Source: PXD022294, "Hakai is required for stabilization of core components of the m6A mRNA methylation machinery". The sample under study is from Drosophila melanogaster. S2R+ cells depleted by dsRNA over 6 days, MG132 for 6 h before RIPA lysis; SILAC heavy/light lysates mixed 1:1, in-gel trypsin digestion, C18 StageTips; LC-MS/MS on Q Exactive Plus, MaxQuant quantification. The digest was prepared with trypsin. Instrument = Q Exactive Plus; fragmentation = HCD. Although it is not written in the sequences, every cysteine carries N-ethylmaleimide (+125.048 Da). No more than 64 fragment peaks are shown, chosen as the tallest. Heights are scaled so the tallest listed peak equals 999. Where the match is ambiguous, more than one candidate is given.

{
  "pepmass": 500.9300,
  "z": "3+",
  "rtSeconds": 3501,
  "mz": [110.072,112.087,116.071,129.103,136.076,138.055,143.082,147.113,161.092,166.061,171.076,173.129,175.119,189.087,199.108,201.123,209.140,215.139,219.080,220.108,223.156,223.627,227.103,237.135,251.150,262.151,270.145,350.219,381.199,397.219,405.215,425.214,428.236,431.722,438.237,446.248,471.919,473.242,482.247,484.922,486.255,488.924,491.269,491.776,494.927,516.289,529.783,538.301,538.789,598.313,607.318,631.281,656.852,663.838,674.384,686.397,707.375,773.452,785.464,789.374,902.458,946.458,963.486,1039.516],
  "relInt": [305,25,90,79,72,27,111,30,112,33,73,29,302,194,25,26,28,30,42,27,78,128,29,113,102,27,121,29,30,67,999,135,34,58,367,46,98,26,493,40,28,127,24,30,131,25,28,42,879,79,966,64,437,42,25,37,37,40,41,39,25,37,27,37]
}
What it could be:
* STVHITTISDRDR, 0.99
Calculated mass: 1499.7692 Da
Precursor error: -0.7 ppm
Intensity explained: 86%
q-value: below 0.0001
Observed mass: 1499.768 Da
Labelled peaks:
| m/z | ion |
|---|---|
| 405.215 | y10³⁺ |
| 607.318 | y10²⁺ |
| 538.789 | y9²⁺ |
| 482.247 | y8²⁺ |
| 656.852 | y11²⁺ |
| 438.237 | y11³⁺ |
| 110.072 | imm. H |
| 175.119 | y1 |
| 189.087 | b2 |
| 425.214 | b4 |
| 494.927 | prec-H2O³⁺ |
| 223.627 | y3²⁺ |
| 270.145 | b3-H2O |
| 237.135 | int. VH |
| 161.092 | a2 |
| 251.150 | int. HI |
| 471.919 | y12³⁺ |
| 598.313 | y10-H2O²⁺ |
| 223.156 | int. HI-CO |
| 171.076 | b2-H2O |
| 397.219 | a4 |
| 631.281 | y5-NH3 |
| 431.722 | y7²⁺ |
| 446.248 | y3 |
| 538.301 | b5 |
| 663.838 | b12²⁺ |
| 946.458 | y8-NH3 |
| 707.375 | y12²⁺ |
| 428.236 | y3-H2O |
| 381.199 | y6²⁺ |
| 215.139 | int. IT |
| 350.219 | int. VHI |
| 173.129 | int. TV-CO |
| 209.140 | int. VH-CO |
| 529.783 | y9-H2O²⁺ |
| 963.486 | y8 |
| 473.242 | y8-H2O²⁺ |
| 201.123 | int. TV |
| 112.087 | imm. R-NH3 |